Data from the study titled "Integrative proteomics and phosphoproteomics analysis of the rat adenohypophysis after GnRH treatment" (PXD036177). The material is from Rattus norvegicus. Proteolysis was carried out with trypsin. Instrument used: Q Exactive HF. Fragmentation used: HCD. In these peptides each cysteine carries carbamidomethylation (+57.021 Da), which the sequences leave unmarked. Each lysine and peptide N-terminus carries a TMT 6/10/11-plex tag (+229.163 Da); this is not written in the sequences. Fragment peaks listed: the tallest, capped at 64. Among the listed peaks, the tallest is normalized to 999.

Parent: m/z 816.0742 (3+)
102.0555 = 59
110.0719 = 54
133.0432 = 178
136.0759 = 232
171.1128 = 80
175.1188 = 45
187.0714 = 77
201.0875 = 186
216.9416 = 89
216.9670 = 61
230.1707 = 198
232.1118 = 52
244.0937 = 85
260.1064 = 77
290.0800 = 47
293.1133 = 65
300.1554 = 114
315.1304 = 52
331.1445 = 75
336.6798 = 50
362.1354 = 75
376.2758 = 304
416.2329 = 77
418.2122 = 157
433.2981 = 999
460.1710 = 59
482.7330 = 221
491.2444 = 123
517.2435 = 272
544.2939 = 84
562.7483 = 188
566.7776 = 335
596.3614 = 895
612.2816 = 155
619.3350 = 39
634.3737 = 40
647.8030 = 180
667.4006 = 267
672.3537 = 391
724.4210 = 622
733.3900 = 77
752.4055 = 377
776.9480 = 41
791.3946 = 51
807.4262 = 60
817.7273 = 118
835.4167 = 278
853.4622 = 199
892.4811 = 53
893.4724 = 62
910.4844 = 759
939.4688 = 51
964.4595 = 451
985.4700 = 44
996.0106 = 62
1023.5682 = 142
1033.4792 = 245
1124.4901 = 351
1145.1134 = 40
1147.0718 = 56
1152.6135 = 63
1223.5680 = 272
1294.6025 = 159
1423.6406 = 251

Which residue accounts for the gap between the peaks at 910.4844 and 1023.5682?
The gap equals 113.0838 and corresponds to leucine or isoleucine (L/I), which has a residue mass of 113.0841.

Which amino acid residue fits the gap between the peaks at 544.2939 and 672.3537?
Measured gap 128.0598 versus residue mass 128.0586: a match to glutamine (Q).

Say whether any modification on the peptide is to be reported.
Nope.

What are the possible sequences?
1. ADQQYECVAEIGEGAYGK (almost certain)

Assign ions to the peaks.
E immonium at 102.06; C(cam) immonium at 133.04; Y immonium at 136.08; int(VA) at 171.11; int(GE) at 187.07; int(AE) at 201.09; cleaved tag at 230.17; int(CV-CO) at 232.11; int(DQ) at 244.09; int(CV) at 260.11; int(EC) at 290.08; int(YE) at 293.11; int(VAE) at 300.16; int(GEGA) at 315.13; int(CVA) at 331.14; y1 at 376.28; b2 at 416.23; y2 at 433.30; b3 at 544.29; y3 at 596.36; y4 at 667.40; b4 at 672.35; y5 at 724.42; a5 at 807.43; b5 at 835.42; y6 at 853.46; y7-H2O at 892.48; y7 at 910.48; b6 at 964.46; y8 at 1023.57; b7 at 1124.49; y9 at 1152.61; b8 at 1223.57; b9 at 1294.60; b10 at 1423.64

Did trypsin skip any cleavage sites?
There are none.

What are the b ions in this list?
b2, b3, b4, b5, b6, b7, b8, b9 and b10.

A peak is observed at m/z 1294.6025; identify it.
The peak at m/z 1294.6025 is the ion b9, which here means the first 9 residues (ADQQYECVA), charge 1+.